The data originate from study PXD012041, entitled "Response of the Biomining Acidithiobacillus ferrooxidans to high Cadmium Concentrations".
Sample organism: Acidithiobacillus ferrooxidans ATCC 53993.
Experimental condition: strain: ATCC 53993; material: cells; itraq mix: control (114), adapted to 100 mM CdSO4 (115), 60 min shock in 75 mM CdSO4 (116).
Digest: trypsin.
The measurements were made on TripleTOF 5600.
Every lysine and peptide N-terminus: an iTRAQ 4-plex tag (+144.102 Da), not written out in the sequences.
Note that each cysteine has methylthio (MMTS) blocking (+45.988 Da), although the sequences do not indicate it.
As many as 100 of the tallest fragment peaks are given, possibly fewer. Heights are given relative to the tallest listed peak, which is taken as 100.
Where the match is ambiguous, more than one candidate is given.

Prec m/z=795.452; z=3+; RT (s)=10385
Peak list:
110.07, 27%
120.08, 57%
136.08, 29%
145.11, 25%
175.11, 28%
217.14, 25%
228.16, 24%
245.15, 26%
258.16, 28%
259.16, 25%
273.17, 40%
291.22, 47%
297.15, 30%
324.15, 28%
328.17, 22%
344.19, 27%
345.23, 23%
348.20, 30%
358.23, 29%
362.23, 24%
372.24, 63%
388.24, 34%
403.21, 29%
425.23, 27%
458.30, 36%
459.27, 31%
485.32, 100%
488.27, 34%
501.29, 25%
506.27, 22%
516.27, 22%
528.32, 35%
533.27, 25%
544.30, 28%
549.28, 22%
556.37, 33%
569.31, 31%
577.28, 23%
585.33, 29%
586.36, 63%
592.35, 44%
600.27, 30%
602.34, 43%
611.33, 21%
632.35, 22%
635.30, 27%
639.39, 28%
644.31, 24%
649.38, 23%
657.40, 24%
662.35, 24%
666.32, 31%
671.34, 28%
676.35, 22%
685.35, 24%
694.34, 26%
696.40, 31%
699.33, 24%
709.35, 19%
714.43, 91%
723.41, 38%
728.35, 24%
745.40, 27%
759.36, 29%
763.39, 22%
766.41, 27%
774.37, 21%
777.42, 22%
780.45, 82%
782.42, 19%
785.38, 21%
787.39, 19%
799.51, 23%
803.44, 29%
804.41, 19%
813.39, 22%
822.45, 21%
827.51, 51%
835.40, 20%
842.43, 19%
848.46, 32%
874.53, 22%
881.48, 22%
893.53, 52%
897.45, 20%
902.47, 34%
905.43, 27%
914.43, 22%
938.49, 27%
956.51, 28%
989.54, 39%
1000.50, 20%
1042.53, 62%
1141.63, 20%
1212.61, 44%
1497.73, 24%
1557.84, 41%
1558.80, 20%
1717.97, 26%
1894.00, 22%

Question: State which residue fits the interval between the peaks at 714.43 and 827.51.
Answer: The gap comes to 113.08. The residue that fits is leucine or isoleucine (L/I), residue mass 113.08.

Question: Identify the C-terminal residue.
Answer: That is arginine (R).

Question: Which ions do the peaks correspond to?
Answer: {"110.07": "imm. H", "273.17": "b1", "345.23": "y3", "372.24": "b2", "458.30": "y4", "485.32": "b3", "556.37": "b4", "586.36": "y5", "639.39": "b5-H2O", "657.40": "b5", "714.43": "b6", "723.41": "y6", "780.45": "y7", "827.51": "b7", "893.53": "y8", "1042.53": "y9", "1212.61": "y11"}

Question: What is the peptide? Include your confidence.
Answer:
1) QVIATGIPTFGLCLGHQLLGR, 99%

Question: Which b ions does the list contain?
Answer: b1, b2, b3, b4, b5, b6 and b7.